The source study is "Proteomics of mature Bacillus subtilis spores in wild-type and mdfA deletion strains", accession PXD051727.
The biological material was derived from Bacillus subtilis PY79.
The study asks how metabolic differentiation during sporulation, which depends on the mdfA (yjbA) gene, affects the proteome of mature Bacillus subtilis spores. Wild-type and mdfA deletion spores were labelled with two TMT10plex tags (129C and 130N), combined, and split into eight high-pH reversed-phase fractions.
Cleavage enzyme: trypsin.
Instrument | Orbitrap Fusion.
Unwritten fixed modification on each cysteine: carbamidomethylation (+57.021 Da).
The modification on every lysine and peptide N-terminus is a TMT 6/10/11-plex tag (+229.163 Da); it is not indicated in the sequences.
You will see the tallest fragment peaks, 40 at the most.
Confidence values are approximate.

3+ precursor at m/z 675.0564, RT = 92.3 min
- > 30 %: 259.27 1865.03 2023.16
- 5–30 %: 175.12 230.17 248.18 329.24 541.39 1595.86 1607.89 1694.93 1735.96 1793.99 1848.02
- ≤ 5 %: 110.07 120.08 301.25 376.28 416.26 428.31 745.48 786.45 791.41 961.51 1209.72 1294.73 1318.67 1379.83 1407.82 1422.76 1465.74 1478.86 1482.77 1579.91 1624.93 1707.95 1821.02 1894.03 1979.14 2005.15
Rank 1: unidentified